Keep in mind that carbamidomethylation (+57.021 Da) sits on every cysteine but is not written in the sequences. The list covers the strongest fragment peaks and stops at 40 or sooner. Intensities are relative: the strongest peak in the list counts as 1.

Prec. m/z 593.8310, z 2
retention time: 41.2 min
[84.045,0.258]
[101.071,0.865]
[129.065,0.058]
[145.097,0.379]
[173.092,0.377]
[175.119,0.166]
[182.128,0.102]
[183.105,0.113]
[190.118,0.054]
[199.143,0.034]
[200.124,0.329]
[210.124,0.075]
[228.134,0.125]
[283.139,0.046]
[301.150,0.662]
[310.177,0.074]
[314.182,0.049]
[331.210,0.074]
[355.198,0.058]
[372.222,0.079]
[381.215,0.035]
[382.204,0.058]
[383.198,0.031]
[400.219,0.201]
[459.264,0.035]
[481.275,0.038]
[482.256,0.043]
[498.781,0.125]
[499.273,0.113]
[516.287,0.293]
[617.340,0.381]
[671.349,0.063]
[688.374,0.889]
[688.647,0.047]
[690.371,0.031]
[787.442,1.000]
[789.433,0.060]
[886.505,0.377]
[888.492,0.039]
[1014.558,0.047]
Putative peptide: TAQVVATGQGVR
Chance of being right: 0.99
Elemental formula: C49H87N17O17; Precursor error: +0.7 ppm; Matched intensity: 86%; Bonds covered: 9 of 11; Protein: Co-chaperonin GroES (groES, Q04IQ2); Position in protein: 35-46; Species: Streptococcus pneumoniae; Measured neutral mass: 1185.647 Da; Order taken from the database: T1-A2, G10-V11
Annotated peaks: Q-17 immonium 84.045, Q immonium 101.071, a2 145.097, b2 173.092, y1 175.119, internal-VV 199.143, internal-QV 228.134, b3-18 283.139, b3 301.150, y3-17 314.182, y3 331.210, a4 372.222, b4-18 382.204, b4-17 383.198, b4 400.219, y4 459.264, b5-18 481.275, b5-17 482.256, y10-18(2+) 498.781, y10-17(2+) 499.273, y5 516.287, y6 617.340, y7-17 671.349, y7 688.374, y8 787.442, y9 886.505, y10 1014.558

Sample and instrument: The study covers Streptococcus pneumoniae TIGR4 and Streptococcus pneumoniae D39. Recorded for this sample: strain: TIGR4; genotype: wild type; material: cell lysate; extract: size-exclusion fractions 4-5, >10 kDa, SDS-PAGE band. Proteins were subjected to digestion with trypsin. Which instrument? Q Exactive HF.